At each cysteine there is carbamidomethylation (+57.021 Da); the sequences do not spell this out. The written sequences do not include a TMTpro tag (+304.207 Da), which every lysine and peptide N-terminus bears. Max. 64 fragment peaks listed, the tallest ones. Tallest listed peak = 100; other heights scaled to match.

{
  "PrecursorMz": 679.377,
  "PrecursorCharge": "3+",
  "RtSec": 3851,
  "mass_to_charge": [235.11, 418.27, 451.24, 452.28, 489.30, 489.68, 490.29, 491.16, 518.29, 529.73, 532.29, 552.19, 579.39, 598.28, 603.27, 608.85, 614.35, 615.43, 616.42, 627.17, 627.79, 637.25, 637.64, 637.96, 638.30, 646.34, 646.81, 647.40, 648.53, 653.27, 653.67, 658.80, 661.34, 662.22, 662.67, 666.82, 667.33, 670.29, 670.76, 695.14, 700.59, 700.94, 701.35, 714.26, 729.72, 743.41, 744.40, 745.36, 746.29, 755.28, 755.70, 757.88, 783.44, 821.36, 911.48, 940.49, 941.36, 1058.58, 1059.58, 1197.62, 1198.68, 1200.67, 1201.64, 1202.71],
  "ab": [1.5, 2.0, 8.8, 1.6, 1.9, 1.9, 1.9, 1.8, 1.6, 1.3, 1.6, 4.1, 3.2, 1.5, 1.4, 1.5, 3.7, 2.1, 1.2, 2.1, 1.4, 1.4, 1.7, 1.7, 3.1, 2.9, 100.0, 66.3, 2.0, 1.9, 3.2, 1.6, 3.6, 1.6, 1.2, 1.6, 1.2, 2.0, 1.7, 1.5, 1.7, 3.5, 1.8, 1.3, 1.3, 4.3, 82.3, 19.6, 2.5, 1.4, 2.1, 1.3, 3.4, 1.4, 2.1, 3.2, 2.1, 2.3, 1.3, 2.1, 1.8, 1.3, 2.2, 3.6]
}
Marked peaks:
ion	m/z
y1	451.24
y2	579.39
y4	783.44
y5	911.48
y6	1058.58
y8(2+)	646.81
b4	744.40
b8(2+)	627.17
y1 isotope	452.28
b4 isotope	745.36
y6 isotope	1059.58
Possible sequences:
  LNPDPHFQGFQK, very strong
PTMs: only the fixed ones | Elemental formula: C82[13C]14H144N20[15N]4O24 | Cleavages seen: 6 of 11 | Species: Homo sapiens | Observed mass: 2035.109 Da

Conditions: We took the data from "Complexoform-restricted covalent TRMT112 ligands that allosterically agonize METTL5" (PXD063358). Biological source: Homo sapiens. Ramos cells treated with competitors (50 µM, 3 h) then alkyne probes (10 µM, 1 h); lysate click-conjugated to biotin-azide, streptavidin-enriched, on-bead trypsin digest, TMT labelled, fractionated; C18 nanoLC, Orbitrap MS3-based TMT quantification. Peptides were produced with trypsin as the protease. Which fragmentation method? CID. Fragments were measured at unit resolution, so match them within 0.5 m/z.